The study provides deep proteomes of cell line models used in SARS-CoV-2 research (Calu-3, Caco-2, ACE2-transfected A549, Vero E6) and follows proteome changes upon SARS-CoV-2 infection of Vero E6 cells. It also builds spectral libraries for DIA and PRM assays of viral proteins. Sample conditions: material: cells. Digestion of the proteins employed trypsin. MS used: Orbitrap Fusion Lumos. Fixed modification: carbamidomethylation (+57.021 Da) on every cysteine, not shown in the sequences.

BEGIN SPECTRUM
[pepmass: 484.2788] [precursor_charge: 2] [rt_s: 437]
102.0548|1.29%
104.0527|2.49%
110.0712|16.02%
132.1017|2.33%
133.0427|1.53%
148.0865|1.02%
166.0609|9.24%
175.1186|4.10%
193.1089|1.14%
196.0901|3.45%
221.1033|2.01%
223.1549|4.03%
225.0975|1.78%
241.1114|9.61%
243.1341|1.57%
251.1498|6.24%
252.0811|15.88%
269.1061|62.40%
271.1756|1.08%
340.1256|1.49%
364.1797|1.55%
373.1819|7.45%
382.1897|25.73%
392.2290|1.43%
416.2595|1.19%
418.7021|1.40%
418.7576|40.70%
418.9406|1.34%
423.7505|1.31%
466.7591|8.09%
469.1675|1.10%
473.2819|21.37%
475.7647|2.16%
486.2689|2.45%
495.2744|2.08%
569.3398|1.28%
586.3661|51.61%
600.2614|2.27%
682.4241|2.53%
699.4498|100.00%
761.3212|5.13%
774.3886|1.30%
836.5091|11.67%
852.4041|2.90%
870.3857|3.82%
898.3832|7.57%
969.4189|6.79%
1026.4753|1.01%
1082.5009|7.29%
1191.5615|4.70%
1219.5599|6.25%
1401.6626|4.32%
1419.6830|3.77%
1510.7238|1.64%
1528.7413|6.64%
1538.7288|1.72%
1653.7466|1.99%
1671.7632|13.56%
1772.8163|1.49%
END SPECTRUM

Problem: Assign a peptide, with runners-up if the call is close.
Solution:
* MHLLGQLR (0.99)

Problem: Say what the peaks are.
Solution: M immonium (104.0527), H immonium (110.0712), y1 (175.1186), internal HL-CO (223.1549), a2 (241.1114), internal HL (251.1498), b2 (269.1061), y2-NH3 (271.1756), b3-H2O (364.1797), b3 (382.1897), y3 (416.2595), y7++ (418.7576), y4 (473.2819), precursor-NH3++ (475.7647), b4 (495.2744), y5-NH3 (569.3398), y5 (586.3661), y6-NH3 (682.4241), y6 (699.4498), y7 (836.5091)
Probably co-isolated: RTDLCDHALHISHDEL/4 at m/z 483.73, with y1 (132.1017), b3 (373.1819), b4 (486.2689), y5 (600.2614), b6 (761.3212), b7 (898.3832), b8 (969.4189), b9 (1082.5009), b10 (1219.5599), b12 (1419.6830), b14 (1671.7632)